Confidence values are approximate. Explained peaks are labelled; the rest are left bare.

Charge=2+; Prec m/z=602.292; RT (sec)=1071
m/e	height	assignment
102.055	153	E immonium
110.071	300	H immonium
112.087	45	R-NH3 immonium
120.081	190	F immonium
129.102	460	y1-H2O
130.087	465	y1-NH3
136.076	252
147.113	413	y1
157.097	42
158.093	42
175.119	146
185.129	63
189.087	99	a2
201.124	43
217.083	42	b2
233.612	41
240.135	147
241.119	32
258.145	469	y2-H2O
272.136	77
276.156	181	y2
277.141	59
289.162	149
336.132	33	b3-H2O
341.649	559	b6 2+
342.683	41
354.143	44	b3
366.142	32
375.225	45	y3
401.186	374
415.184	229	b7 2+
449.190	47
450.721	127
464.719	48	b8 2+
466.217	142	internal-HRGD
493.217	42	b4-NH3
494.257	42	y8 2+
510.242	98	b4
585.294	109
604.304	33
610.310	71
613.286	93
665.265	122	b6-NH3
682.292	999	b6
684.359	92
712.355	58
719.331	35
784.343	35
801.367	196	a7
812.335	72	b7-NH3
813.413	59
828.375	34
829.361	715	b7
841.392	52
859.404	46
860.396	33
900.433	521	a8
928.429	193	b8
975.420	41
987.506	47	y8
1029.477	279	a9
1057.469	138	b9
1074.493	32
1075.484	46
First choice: SEHRGDFVEK, very high, 99%
Calculated mass: 1202.5680 Da
Matched intensity: 74%
Backbone bonds with an ion: 7 of 9
Observed mass: 1202.569 Da

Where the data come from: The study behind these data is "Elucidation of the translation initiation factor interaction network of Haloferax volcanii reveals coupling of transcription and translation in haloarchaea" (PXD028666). organism=Haloferax volcanii. The study maps the protein-protein interaction network of archaeal translation initiation factors and RNA polymerase subunits in Haloferax volcanii. N-terminally His6-tagged baits were overproduced in deletion or wild-type strains, affinity isolated under high salt, and co-isolated proteins identified by LC-MS/MS, with DHFR-overproducing and empty-vector strains as negative controls, in three biological replicates. Sample details: material: cytoplasmic extract, nickel affinity eluate; extract: His6-tag co-affinity isolation, tryptic digest. The peptides result from digestion with trypsin. Instrument: LTQ Orbitrap Velos; fragmentation: HCD.